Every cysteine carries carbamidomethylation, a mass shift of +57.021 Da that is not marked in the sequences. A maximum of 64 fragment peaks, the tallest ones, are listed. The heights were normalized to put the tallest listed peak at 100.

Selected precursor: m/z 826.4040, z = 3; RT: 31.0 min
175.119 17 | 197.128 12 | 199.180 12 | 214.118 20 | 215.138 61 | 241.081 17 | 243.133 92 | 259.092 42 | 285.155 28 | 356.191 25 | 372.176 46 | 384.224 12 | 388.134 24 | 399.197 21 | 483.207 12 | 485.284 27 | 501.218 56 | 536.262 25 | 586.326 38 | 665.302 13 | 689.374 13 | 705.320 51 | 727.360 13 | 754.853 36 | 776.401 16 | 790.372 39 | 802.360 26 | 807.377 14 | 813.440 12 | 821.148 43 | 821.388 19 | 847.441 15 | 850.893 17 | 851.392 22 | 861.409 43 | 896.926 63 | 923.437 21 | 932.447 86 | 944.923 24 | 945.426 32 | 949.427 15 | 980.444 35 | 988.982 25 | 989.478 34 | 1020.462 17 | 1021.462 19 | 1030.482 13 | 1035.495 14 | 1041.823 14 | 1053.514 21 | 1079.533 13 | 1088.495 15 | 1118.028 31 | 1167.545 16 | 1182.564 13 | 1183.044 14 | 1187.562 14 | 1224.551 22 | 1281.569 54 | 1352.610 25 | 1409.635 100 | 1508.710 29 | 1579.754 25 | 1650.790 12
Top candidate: IEEEIAAAAAVGAGGFAFHEHHDK
Assignment confidence: 99%
Other possibilities: none in contention
PTMs: none
Formula: C110H161N31O35
Intensity explained: 71%
Cleavages seen: 21 of 23
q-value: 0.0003
Stretches of unproven order: H22-K24
Peak identities:
y3 399.20
y4 536.26
y5 665.30
y6 802.36
y7 949.43
y8 1020.46
y9 1167.55
y10 1224.55
y11 1281.57
y12 1352.61
y13 1409.64
y13(2+) 705.32
y14 1508.71
y14(2+) 754.85
y15 1579.75
y15(2+) 790.37
y16 1650.79
y17(2+) 861.41
y18(2+) 896.93
y19(2+) 932.45
y20(2+) 988.98
y21(2+) 1053.51
y22(2+) 1118.03
y23(2+) 1182.56
b2 243.13
b3 372.18
b4 501.22
y19-H2O(2+) 923.44
b4-H2O 483.21
a2 215.14
internal AAA 214.12
internal EE-H2O 241.08
internal EE 259.09
internal AAAA 285.16
internal EEE 388.13
y20(2+) 13C 989.48
y8 13C 1021.46

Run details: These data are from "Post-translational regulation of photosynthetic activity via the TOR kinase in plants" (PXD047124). The sample was sourced from Nicotiana benthamiana. Sample details: material: leaf; treatment: vehicle (DMSO). Proteins were cut into peptides with trypsin. The fragmentation method was HCD, and the measurements were made on Q Exactive.